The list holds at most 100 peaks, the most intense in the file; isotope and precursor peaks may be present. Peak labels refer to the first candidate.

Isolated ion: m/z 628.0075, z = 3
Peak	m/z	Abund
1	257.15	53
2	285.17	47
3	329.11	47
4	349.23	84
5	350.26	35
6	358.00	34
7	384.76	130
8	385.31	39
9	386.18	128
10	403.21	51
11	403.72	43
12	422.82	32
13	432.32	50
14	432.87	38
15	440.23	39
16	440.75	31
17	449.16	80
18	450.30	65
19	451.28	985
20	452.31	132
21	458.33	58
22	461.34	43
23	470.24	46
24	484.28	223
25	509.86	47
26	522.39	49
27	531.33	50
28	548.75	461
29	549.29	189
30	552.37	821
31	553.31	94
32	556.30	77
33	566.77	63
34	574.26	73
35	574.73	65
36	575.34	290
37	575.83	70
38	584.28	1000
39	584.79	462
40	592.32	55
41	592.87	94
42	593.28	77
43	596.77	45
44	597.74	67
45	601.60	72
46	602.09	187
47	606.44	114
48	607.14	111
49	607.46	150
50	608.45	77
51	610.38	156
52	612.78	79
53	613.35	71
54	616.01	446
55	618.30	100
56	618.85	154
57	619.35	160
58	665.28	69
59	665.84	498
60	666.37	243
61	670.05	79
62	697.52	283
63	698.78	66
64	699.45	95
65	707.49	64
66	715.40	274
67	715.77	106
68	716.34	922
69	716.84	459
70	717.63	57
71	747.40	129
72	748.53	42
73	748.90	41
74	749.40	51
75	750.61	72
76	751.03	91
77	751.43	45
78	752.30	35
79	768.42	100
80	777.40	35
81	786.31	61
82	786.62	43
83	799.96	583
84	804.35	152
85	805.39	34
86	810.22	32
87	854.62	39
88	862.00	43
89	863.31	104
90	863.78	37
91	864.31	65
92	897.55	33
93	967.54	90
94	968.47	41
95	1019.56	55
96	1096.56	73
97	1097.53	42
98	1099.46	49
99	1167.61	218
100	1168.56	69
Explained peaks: 451.28 (y1+) | 452.31 (y1+ isotope) | 458.33 (y5++) | 484.28 (b6++) | 548.75 (b7++) | 552.37 (y2+) | 553.31 (y2+ isotope) | 575.34 (b8-H2O++) | 584.28 (b8++) | 618.30 (b3+) | 665.84 (b9++) | 715.40 (y3+) | 716.34 (b10++) | 747.40 (b4+) | 748.53 (b4+ isotope) | 768.42 (y4-H2O+) | 804.35 (b5+) | 805.39 (b5+ isotope) | 967.54 (b6+) | 968.47 (b6+ isotope) | 1096.56 (b7+) | 1097.53 (b7+ isotope) | 1167.61 (b8+) | 1168.56 (b8+ isotope)
Proposed peptide: [+304.2071]-LEAEGYEAYTK[+304.2071]
Probability: 0.99
Monoisotopic mass: 1881.0017 Da | Mass error: -0.5 ppm | Species: Streptomyces formicae | Neutral mass: 1881.001 Da | Residues the ladder does not order: L1-A3

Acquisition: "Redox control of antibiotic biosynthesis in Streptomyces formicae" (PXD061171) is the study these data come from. Sample: Streptomyces formicae. The sample: material: whole-cell biomass; medium: SFM agar; time: 5 days growth. Digestion protease: trypsin. Run on Orbitrap Eclipse, fragmented with CID. MS2 resolution: low (0.5 m/z tolerance).